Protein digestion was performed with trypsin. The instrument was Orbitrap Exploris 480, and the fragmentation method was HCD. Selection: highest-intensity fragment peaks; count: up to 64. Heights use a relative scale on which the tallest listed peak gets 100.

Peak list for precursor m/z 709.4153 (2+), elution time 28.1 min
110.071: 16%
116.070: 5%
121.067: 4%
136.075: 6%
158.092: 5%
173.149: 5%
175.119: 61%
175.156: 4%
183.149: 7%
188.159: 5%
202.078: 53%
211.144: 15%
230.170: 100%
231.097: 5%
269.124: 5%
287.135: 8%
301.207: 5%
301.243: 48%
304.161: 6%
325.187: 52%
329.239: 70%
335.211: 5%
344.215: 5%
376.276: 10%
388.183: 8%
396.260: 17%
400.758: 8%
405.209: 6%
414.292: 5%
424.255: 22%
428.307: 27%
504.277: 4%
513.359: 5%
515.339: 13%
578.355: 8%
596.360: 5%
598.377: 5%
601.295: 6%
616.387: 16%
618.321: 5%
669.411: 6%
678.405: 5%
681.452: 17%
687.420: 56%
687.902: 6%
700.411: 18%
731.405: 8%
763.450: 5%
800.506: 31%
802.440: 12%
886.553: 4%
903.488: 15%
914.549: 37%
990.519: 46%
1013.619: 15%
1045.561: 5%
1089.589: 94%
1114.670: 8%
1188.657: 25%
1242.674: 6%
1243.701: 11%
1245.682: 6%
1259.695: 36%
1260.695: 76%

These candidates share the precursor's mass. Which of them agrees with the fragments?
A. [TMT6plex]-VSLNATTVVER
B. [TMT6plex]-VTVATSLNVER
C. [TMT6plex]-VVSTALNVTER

Choice C, [TMT6plex]-VVSTALNVTER. Count the b and y ions that match: 6 for A, 6 for B and 20 for C.

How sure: very strong
Peak assignments: 230.170 is tag ion, 1089.589 is y10, 329.239 is b1, 175.119 is y1, 687.420 is b5, 301.243 is a1, 990.519 is y9, 914.549 is b7, 800.506 is b6, 428.307 is b2, 700.411 is prec-H2O²⁺, 616.387 is b4, 1013.619 is b8, 903.488 is y8, 515.339 is b3, 802.440 is y7, 1243.701 is b10, 731.405 is y6, 287.135 is y2-NH3, 388.183 is y3-NH3, 1114.670 is b9, 669.411 is b5-H2O, 304.161 is y2, 405.209 is y3, 601.295 is y5-NH3, 158.092 is y1-NH3, 231.097 is int. TE, 598.377 is b4-H2O, 618.321 is y5, 504.277 is y4, 886.553 is a7